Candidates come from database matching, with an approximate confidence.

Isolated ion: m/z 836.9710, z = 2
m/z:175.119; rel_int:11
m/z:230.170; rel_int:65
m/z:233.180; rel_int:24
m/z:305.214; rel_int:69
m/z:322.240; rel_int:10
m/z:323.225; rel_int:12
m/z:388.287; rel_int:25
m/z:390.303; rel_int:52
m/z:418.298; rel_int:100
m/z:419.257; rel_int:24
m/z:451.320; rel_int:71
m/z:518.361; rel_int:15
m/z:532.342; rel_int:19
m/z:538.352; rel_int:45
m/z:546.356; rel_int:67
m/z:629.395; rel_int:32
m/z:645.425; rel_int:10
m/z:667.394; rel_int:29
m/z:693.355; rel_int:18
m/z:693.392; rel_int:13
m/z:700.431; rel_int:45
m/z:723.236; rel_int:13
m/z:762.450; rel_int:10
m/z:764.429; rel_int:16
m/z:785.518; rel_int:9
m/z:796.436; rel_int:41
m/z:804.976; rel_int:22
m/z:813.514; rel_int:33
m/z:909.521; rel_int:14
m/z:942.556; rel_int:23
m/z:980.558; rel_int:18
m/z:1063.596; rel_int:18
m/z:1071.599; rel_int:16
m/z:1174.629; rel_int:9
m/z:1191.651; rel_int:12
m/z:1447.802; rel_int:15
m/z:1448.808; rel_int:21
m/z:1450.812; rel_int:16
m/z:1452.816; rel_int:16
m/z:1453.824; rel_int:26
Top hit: (+304.21)-LQM(+15.99)AIEESK(+304.21)
Estimated confidence: high, 90%
Molecular formula: C60[13C]14H127N13[15N]4O23S | Precursor mass error: -5.3 ppm | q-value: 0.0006 | From protein: Epsin-1 (Epn1, O88339) | Location: 238-246 | Organism: Rattus norvegicus | Measured neutral mass: 1671.927 Da | Order taken from the database: none
Fragment assignments: 305.21 whole tag, 390.30 a1, 418.30 b1, 451.32 y1, 518.36 a2, 538.35 y2, 546.36 b2, 629.40 b3-CH4SO, 667.39 y3, 693.39 b3, 700.43 b4-CH4SO, 764.43 b4, 796.44 y4, 804.98 p-CH4SO++, 813.51 b5-CH4SO, 909.52 y5, 942.56 b6-CH4SO, 980.56 y6, 1063.60 y7-CH4SO, 1071.60 b7-CH4SO, 1191.65 y8-CH4SO

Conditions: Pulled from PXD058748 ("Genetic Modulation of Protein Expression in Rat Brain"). The analysed material came from Rattus norvegicus. Experimental condition: material: whole brain. The proteins were cleaved with trypsin. Instrument: Orbitrap Fusion, HCD.